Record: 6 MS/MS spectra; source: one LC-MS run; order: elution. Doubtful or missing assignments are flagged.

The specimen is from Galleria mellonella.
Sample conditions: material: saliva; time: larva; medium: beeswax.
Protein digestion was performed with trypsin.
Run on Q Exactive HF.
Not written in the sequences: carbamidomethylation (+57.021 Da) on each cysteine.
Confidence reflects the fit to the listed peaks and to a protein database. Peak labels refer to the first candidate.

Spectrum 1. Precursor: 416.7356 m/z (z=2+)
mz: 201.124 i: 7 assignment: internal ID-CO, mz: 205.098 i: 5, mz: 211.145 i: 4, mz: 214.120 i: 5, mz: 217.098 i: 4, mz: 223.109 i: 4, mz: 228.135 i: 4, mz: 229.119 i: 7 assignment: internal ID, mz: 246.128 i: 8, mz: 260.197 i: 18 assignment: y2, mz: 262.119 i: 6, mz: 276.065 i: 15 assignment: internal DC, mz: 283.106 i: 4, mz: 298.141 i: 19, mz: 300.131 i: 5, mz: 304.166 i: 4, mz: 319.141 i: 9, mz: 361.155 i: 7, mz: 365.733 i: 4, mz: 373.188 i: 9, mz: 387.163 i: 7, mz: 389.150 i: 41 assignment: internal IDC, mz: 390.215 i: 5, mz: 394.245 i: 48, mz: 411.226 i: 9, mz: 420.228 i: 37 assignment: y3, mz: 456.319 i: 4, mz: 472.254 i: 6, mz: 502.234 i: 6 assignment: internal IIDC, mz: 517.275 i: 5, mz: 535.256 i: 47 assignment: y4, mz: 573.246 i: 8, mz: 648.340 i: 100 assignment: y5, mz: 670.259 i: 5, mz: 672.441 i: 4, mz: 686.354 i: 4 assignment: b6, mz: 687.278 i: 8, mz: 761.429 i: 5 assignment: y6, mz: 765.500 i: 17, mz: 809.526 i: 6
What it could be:
1. AIIDCLK 98%
Protein's organism: Galleria mellonella | Neutral mass: 831.457 Da

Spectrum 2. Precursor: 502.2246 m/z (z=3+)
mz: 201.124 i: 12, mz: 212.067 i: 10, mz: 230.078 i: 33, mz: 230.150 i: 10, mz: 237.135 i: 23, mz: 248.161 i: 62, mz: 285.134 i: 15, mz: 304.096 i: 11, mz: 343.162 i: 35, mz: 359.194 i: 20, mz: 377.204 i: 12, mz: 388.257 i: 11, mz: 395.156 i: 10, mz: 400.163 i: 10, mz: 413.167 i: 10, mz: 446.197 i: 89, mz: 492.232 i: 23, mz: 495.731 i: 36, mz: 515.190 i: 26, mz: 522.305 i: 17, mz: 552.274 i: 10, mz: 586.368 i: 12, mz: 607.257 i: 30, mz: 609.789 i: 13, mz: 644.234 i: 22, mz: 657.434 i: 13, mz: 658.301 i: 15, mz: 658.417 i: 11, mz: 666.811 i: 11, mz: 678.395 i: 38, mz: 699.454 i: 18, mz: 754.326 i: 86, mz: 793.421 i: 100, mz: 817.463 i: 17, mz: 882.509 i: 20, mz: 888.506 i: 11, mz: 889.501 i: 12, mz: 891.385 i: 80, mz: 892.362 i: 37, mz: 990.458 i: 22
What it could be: none found
Neutral mass: 1503.652 Da

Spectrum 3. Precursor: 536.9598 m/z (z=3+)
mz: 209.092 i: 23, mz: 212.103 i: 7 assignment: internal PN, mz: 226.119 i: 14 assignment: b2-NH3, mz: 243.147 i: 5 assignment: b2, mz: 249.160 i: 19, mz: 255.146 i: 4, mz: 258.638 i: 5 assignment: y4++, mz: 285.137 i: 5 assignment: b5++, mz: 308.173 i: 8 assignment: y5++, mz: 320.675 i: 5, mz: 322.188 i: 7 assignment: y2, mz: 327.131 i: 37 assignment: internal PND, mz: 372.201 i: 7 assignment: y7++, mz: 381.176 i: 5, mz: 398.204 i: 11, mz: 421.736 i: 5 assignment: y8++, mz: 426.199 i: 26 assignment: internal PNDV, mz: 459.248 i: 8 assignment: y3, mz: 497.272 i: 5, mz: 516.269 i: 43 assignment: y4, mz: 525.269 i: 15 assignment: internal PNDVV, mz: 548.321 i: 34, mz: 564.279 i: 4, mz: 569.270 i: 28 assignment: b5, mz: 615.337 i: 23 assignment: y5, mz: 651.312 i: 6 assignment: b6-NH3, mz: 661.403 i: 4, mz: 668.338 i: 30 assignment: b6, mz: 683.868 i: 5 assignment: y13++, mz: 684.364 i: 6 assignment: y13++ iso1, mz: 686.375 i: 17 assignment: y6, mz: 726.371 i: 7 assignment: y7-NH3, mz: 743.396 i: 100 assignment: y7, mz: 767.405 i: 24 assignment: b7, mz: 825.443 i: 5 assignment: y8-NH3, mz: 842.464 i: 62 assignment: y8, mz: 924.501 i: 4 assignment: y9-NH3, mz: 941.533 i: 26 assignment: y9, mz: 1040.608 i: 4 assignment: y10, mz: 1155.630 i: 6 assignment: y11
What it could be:
1. NKPNDVVVGAVGHFR 99%
Protein's organism: Galleria mellonella | Neutral mass: 1607.858 Da

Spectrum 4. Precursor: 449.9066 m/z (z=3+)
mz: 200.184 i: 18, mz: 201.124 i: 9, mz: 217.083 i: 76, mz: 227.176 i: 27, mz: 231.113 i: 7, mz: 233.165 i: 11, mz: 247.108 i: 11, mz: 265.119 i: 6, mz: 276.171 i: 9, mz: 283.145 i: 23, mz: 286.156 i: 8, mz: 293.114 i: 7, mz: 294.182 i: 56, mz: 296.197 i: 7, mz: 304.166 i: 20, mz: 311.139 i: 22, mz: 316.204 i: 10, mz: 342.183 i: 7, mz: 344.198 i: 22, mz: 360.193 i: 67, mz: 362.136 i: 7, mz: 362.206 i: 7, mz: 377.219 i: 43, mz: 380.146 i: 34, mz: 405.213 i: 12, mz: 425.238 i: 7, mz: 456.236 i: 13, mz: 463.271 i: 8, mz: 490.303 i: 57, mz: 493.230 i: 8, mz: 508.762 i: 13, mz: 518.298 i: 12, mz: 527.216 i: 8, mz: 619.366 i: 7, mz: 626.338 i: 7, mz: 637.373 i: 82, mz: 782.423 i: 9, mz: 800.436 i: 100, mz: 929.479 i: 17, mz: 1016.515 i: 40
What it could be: unknown
Neutral mass: 1346.698 Da

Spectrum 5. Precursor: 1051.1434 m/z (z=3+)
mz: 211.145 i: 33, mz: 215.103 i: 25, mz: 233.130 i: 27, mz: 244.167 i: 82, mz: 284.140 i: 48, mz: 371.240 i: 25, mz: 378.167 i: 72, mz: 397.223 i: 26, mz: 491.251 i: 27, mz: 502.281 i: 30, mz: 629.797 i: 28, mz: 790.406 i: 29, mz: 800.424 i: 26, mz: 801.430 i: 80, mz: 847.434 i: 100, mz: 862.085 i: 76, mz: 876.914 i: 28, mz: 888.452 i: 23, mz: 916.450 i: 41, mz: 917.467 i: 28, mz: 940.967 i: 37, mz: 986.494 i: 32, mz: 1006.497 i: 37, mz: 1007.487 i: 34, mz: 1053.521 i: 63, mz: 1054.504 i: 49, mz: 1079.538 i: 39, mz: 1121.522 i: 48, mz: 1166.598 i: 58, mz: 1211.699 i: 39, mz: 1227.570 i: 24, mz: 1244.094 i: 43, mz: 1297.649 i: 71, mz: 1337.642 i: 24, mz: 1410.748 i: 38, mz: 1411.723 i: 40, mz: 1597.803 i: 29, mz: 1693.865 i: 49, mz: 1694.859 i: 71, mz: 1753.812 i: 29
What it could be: no reliable match
Neutral mass: 3150.408 Da

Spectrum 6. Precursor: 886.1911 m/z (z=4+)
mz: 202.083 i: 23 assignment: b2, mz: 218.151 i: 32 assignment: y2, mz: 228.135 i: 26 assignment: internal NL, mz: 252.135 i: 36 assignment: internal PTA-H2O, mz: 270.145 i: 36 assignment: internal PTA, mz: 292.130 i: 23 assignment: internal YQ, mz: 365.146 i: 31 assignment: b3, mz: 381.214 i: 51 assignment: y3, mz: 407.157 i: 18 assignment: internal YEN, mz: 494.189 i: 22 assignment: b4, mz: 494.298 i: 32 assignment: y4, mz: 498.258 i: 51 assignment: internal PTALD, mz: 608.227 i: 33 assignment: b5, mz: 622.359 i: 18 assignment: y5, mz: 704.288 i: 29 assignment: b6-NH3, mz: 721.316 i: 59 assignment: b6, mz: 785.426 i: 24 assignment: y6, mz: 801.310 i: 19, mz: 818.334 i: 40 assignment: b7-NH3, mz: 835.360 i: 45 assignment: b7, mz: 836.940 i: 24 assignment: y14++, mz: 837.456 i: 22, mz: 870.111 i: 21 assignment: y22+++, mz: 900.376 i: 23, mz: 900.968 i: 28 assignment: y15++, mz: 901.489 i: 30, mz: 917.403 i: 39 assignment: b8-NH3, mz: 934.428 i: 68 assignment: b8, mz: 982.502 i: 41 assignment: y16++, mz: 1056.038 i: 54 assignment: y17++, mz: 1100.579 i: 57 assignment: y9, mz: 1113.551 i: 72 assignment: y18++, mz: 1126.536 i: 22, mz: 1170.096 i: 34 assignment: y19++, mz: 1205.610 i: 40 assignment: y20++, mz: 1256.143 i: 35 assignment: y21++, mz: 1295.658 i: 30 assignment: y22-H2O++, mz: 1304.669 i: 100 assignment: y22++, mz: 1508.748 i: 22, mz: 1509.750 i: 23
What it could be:
1. NSYENLNVPTALDFYQTSLRDPAFYQLYAK 99%
Protein's organism: Galleria mellonella | Neutral mass: 3540.735 Da